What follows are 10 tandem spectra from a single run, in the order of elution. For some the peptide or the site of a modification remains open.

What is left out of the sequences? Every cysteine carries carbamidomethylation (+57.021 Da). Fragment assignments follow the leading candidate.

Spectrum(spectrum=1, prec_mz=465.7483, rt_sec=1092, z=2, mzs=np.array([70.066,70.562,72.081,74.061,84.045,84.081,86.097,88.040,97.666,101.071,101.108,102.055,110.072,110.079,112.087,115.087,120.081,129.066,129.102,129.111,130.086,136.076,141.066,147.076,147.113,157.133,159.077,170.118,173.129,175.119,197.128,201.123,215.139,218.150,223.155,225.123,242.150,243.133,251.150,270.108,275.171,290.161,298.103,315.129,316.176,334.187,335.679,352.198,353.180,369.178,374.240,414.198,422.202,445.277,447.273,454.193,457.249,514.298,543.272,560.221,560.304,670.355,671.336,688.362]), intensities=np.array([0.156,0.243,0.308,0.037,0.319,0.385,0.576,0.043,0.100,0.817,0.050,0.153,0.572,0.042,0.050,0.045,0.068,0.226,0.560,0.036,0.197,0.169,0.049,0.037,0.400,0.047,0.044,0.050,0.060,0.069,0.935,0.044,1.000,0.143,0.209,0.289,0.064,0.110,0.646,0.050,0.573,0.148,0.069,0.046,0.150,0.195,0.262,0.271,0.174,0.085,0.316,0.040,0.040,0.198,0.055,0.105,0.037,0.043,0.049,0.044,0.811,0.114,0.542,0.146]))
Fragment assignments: 72.081 = imm V | 84.045 = imm E-H2O | 84.081 = imm K-NH3 | 86.097 = imm L/I | 88.040 = imm D | 101.071 = imm Q | 101.108 = imm K | 102.055 = a1 | 129.066 = GA internal | 129.102 = y1-H2O | 130.086 = y1-NH3 | 147.113 = y1 | 201.123 = y2-NH3 | 215.139 = a2 | 218.150 = y2 | 225.123 = b2-H2O | 242.150 = IQ internal | 243.133 = b2 | 275.171 = y3 | 315.129 = QDA internal | 335.679 = y7-H2O²⁺ | 353.180 = b3-H2O | 374.240 = y4 | 414.198 = QDAV internal | 445.277 = y5 | 543.272 = y6-NH3 | 560.304 = y6 | 670.355 = y7-H2O | 671.336 = y7-NH3 | 688.362 = y7
Best candidate: EIQDAVGAK
Confidence in the match: 99%
Mods: none; Precursor error: +0.3 ppm; Measured neutral mass: 929.482 Da; Order not shown by the fragments: E1-I2

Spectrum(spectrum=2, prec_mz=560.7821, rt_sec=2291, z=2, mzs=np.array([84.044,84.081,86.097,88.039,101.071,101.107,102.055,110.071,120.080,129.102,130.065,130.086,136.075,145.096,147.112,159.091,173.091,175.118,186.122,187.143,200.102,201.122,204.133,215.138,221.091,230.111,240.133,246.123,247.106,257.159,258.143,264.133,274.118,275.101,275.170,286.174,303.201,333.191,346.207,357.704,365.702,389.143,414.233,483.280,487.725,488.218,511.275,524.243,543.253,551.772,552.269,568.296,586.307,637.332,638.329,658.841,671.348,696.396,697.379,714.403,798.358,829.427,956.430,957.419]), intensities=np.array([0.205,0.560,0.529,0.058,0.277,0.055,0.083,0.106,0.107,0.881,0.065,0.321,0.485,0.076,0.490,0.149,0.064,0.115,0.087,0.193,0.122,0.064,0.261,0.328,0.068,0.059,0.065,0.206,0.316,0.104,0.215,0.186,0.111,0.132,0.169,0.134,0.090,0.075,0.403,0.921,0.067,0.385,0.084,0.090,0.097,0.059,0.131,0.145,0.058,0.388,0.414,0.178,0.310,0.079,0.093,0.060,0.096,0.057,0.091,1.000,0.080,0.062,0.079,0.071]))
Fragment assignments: 84.044 = imm Q-NH3 | 84.081 = imm K-NH3 | 88.039 = imm D | 101.071 = a1 | 101.107 = imm K | 129.102 = y1-H2O | 130.086 = y1-NH3 | 136.075 = imm Y | 147.112 = y1 | 159.091 = imm W | 186.122 = y2-H2O | 204.133 = y2 | 264.133 = a2 | 274.118 = b2-H2O | 275.101 = b2-NH3 | 357.704 = y6²⁺ | 389.143 = b3-H2O | 487.725 = b8²⁺ | 511.275 = PRAW internal | 551.772 = precursor-H2O²⁺ | 552.269 = precursor-NH3²⁺ | 568.296 = PRAWG internal | 697.379 = y6-NH3 | 714.403 = y6 | 829.427 = y7 | 956.430 = b8-H2O | 957.419 = b8-NH3
Best candidate: QYDPRAWGK
Confidence in the match: 90%
Mods: none; Precursor error: +3.1 ppm; Measured neutral mass: 1119.550 Da; Order not shown by the fragments: Q1-Y2, P4-W7

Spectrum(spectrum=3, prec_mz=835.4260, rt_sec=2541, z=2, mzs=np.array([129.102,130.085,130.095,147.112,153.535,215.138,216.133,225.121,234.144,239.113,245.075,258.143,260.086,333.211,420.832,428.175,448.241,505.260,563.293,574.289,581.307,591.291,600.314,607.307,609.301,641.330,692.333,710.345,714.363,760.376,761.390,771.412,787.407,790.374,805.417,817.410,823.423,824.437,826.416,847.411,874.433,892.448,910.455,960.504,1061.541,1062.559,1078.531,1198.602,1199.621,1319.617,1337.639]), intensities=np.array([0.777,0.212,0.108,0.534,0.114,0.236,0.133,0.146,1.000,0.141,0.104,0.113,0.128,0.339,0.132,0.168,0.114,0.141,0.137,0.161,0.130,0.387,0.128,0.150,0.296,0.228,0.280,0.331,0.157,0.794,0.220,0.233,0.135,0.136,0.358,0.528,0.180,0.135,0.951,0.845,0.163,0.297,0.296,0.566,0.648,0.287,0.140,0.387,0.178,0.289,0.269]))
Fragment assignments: 129.102 = y1-H2O | 130.085 = y1-NH3 | 147.112 = y1 | 215.138 = a2 | 216.133 = y2-H2O | 225.121 = b2-H2O | 234.144 = y2 | 239.113 = TH internal | 260.086 = SGD internal | 333.211 = y3 | 428.175 = PASGD internal | 448.241 = y4 | 505.260 = y5 | 574.289 = y6-H2O | 591.291 = b6-H2O | 609.301 = b6 | 641.330 = y13-H2O²⁺ | 692.333 = b7-H2O | 710.345 = b7 | 714.363 = y15²⁺ | 760.376 = y8 | 805.417 = b8-H2O | 823.423 = b8 | 826.416 = precursor-H2O²⁺ | 847.411 = y9 | 892.448 = b9-H2O | 910.455 = b9 | 960.504 = y10 | 1061.541 = y11 | 1078.531 = b11 | 1198.602 = y12 | 1319.617 = b14-H2O | 1337.639 = b14
Best candidate: ELGATHTISPASGDVSK
Confidence in the match: 99%
Mods: none; Precursor error: +3.3 ppm; Measured neutral mass: 1668.837 Da; Order not shown by the fragments: E1-L2, G3-T5, P10-A11

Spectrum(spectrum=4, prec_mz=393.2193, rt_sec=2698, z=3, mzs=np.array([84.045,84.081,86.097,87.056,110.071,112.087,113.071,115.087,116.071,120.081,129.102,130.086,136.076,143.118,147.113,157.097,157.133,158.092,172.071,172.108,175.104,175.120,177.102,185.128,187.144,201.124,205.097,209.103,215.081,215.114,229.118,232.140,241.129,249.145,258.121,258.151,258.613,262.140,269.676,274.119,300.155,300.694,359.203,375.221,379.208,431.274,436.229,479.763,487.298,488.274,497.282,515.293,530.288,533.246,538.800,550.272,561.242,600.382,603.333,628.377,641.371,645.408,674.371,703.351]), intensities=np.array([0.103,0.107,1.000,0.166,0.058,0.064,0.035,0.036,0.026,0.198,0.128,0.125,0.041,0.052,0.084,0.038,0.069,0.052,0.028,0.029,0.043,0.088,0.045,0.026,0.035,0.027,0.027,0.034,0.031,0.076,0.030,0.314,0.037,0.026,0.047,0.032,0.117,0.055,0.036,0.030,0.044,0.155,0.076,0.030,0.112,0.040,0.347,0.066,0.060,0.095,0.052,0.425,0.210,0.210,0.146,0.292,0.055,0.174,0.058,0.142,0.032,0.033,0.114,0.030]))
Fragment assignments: 86.097 = imm L/I | 87.056 = imm N | 112.087 = imm R-NH3 | 120.081 = imm F | 129.102 = VG-CO internal | 157.097 = VG internal | 158.092 = y1-NH3 | 172.071 = NG internal | 175.120 = y1 | 177.102 = GF-CO internal | 205.097 = GF internal | 215.114 = y2-NH3 | 232.140 = y2 | 249.145 = b5-H2O²⁺ | 258.151 = b5²⁺ | 359.203 = b3 | 379.208 = y3 | 436.229 = y4 | 479.763 = y9-NH3²⁺ | 487.298 = a5 | 488.274 = y9²⁺ | 497.282 = b5-H2O | 515.293 = b5 | 530.288 = y10-NH3²⁺ | 533.246 = y5-NH3 | 538.800 = y10²⁺ | 550.272 = y5 | 600.382 = a6 | 628.377 = b6 | 703.351 = y7-NH3
Best candidate: TTRVGINGFGR
Confidence in the match: 99%
Mods: none; Precursor error: -0.2 ppm; Measured neutral mass: 1176.636 Da; Order not shown by the fragments: V4-G5

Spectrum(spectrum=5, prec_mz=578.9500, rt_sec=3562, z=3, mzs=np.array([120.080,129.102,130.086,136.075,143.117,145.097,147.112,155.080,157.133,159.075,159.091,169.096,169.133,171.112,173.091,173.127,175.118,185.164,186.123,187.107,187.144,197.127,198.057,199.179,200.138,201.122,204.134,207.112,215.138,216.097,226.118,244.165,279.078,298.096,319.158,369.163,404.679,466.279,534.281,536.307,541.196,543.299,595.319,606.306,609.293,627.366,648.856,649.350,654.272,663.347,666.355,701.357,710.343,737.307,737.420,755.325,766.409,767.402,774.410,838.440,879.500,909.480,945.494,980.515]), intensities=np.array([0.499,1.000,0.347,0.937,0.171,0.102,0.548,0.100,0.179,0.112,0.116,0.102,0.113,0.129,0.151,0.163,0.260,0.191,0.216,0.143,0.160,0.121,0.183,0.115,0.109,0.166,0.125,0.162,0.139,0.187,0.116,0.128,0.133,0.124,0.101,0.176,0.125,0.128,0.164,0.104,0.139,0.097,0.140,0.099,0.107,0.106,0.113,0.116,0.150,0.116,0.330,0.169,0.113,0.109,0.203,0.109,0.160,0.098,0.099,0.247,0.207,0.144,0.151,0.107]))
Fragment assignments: 129.102 = y1-H2O | 130.086 = y1-NH3 | 136.075 = imm Y | 147.112 = y1 | 159.091 = imm W | 298.096 = b2 | 369.163 = b6-H2O²⁺ | 404.679 = b7-H2O²⁺ | 466.279 = y3 | 541.196 = b4 | 595.319 = y4 | 666.355 = y5 | 755.325 = b6 | 838.440 = y7 | 909.480 = y8 | 980.515 = y9
Best candidate: HCGWLTAATAAEYRK
Confidence in the match: 98%
Mods: only the fixed ones; Precursor error: -1.5 ppm; Measured neutral mass: 1733.828 Da; Order not shown by the fragments: H1-C2, G3-W4, L5-T6, T9-A10, Y13-R14

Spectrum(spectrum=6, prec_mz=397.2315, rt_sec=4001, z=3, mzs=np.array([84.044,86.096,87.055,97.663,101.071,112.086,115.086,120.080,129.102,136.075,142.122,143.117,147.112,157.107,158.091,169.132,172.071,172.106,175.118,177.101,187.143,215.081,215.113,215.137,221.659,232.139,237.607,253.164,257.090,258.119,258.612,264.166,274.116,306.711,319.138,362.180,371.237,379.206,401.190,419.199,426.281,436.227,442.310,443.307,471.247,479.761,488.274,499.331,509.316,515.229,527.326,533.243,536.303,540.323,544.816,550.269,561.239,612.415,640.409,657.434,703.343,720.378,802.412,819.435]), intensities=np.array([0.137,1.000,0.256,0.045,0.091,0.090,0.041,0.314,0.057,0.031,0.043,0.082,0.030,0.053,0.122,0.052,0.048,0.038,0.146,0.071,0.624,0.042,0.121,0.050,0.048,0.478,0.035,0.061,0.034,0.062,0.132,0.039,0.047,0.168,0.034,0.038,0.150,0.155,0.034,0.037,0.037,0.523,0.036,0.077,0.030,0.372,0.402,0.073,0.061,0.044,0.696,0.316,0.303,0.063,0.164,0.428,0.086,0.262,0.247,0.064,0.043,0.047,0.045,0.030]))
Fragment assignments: 86.096 = imm L/I | 87.055 = imm N | 112.086 = imm R-NH3 | 120.080 = imm F | 157.107 = y1-H2O | 158.091 = y1-NH3 | 172.071 = NG internal | 175.118 = y1 | 187.143 = a2 | 215.113 = y2-NH3 | 215.137 = b2 | 232.139 = y2 | 264.166 = b5²⁺ | 319.138 = NGF internal | 362.180 = y3-NH3 | 371.237 = b3 | 379.206 = y3 | 419.199 = y4-NH3 | 426.281 = IRVG internal | 436.227 = y4 | 479.761 = y9-NH3²⁺ | 488.274 = y9²⁺ | 499.331 = a5 | 509.316 = b5-H2O | 527.326 = b5 | 533.243 = y5-NH3 | 536.303 = y10-NH3²⁺ | 544.816 = y10²⁺ | 550.269 = y5 | 612.415 = a6 | 640.409 = b6 | 703.343 = y7-NH3 | 720.378 = y7 | 802.412 = y8-NH3 | 819.435 = y8
Best candidate: TIRVGINGFGR
Confidence in the match: 99%
Mods: none; Precursor error: -0.1 ppm; Measured neutral mass: 1188.673 Da; Order not shown by the fragments: none

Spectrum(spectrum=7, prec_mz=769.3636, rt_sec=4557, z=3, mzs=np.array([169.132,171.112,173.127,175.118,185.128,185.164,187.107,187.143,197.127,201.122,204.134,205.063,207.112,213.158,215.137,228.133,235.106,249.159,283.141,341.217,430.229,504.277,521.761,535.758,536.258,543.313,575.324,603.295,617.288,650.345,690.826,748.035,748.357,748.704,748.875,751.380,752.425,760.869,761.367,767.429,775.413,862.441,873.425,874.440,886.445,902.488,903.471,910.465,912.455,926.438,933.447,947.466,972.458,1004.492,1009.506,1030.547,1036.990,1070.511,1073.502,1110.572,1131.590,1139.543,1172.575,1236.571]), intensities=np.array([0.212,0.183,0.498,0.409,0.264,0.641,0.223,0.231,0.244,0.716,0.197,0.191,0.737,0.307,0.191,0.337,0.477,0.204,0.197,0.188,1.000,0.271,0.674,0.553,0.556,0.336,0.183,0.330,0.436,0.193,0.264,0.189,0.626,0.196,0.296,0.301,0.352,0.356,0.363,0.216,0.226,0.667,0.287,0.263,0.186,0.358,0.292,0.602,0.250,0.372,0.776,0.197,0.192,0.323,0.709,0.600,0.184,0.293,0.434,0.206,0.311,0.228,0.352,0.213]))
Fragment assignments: 175.118 = y1 | 207.112 = a2 | 235.106 = b2 | 535.758 = b9²⁺ | 536.258 = b9²⁺+i | 575.324 = y5-CH4SO | 617.288 = b10²⁺ | 690.826 = b11²⁺ | 862.441 = y8-CH4SO | 926.438 = y8 | 933.447 = b8 | 1009.506 = y9-CH4SO | 1070.511 = b9 | 1073.502 = y9 | 1172.575 = y10-CH4SO | 1236.571 = y10
Best candidate: AYNATRQQHYFSAEFLM[Oxidation]GR
Confidence in the match: 90%
Mods: oxidation on M17; Precursor error: -0.4 ppm; Measured neutral mass: 2305.069 Da; Order not shown by the fragments: A1-Y2, N3-Q8, S12-G18

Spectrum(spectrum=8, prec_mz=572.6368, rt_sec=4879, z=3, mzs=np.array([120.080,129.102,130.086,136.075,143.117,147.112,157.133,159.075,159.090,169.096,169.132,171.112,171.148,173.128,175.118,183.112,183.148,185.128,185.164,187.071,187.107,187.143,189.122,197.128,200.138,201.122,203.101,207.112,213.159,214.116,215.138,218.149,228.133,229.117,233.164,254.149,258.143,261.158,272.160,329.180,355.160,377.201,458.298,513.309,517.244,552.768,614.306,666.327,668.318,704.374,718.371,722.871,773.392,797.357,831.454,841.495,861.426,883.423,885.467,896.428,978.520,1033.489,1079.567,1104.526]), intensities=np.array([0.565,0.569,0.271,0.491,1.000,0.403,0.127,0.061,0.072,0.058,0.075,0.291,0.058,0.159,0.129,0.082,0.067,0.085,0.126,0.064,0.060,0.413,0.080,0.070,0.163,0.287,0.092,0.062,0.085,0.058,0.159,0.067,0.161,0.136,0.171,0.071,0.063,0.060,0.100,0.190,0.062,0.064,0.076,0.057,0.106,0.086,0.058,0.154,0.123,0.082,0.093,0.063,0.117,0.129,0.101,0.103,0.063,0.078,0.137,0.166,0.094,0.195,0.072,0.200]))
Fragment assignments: 129.102 = y1-H2O | 130.086 = y1-NH3 | 136.075 = imm Y | 143.117 = a2 | 147.112 = y1 | 157.133 = IA-CO internal | 171.112 = b2 | 185.128 = IA internal | 187.143 = IT-CO internal | 197.128 = IT-H2O internal | 200.138 = IN-CO internal | 201.122 = VE-CO internal | 215.138 = IT internal | 228.133 = IN internal | 229.117 = VE internal | 254.149 = b3-H2O | 258.143 = y2-H2O | 272.160 = b3 | 329.180 = TIN internal | 377.201 = y3 | 517.244 = y8²⁺ | 552.768 = y9²⁺ | 666.327 = y11²⁺ | 668.318 = y5 | 722.871 = y12²⁺ | 773.392 = y13²⁺ | 797.357 = y6 | 896.428 = y7 | 1033.489 = y8 | 1104.526 = y9
Best candidate: GITINIAHVEYQTEK
Confidence in the match: 99%
Mods: none; Precursor error: -0.2 ppm; Measured neutral mass: 1714.889 Da; Order not shown by the fragments: G1-I2, N5-I6, Y11-Q12, T13-E14

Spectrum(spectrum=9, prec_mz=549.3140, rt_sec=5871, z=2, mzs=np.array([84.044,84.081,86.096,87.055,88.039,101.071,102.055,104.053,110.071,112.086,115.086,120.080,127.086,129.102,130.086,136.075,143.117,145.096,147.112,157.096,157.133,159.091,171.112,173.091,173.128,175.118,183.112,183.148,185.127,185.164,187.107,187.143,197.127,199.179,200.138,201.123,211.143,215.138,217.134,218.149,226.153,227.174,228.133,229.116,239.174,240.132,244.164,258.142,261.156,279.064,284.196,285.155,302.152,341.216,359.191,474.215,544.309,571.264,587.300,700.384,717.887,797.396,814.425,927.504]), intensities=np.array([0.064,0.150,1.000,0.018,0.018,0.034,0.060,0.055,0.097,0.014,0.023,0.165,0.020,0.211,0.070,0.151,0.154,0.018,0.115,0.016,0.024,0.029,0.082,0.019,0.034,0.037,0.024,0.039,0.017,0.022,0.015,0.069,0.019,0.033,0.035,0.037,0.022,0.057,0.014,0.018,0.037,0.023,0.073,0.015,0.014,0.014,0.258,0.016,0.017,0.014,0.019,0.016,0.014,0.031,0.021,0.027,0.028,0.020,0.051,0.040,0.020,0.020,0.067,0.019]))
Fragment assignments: 84.081 = imm K-NH3 | 86.096 = imm L/I | 87.055 = imm N | 88.039 = imm D | 129.102 = y1-H2O | 130.086 = y1-NH3 | 143.117 = a2 | 147.112 = y1 | 171.112 = b2 | 199.179 = II-CO internal | 200.138 = IN-CO internal | 201.123 = LD-CO internal | 226.153 = y2-H2O | 227.174 = II internal | 228.133 = IN internal | 229.116 = LD internal | 244.164 = y2 | 284.196 = b3 | 341.216 = IIN internal | 359.191 = y3 | 474.215 = y4 | 587.300 = y5 | 700.384 = y6 | 797.396 = y7-NH3 | 814.425 = y7 | 927.504 = y8
Best candidate: GIINLLDDPK
Confidence in the match: 50%
Runners-up: GLINLLDDPK (confidence 50%)
Measured neutral mass: 1096.613 Da

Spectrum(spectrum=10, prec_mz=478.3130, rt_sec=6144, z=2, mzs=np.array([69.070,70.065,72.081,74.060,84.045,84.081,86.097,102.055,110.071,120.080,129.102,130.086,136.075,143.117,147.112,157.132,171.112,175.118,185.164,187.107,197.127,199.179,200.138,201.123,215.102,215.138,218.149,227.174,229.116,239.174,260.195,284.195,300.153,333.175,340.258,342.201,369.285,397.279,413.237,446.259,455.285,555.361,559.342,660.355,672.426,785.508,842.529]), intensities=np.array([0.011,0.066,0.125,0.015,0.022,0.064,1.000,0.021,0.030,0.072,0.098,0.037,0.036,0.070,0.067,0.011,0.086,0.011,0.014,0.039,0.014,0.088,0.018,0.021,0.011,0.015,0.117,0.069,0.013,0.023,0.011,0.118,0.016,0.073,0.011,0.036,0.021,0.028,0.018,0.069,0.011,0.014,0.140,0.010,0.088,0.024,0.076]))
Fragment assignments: 84.081 = imm K-NH3 | 86.097 = imm L/I | 129.102 = y1-H2O | 130.086 = y1-NH3 | 143.117 = a2 | 147.112 = y1 | 171.112 = b2 | 199.179 = LI-CO internal | 200.138 = y2-H2O | 201.123 = y2-NH3 | 218.149 = y2 | 227.174 = LI internal | 229.116 = LD internal | 284.195 = b3 | 300.153 = LDA internal | 333.175 = y3 | 340.258 = LIL internal | 342.201 = LLD internal | 369.285 = a4 | 397.279 = b4 | 413.237 = LLDA internal | 446.259 = y4 | 455.285 = ILLD internal | 559.342 = y5 | 672.426 = y6 | 785.508 = y7 | 842.529 = y8
Best candidate: LGLILLDAK
Confidence in the match: 99%
Mods: none; Precursor error: +0.1 ppm; Measured neutral mass: 954.611 Da; Order not shown by the fragments: none

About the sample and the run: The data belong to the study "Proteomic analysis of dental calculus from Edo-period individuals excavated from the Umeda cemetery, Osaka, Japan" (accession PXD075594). Sample conditions: organism: Homo sapiens; material: dental calculus (archaeological). Proteins were subjected to digestion with trypsin. Instrument: Q Exactive Plus (fragmentation by HCD).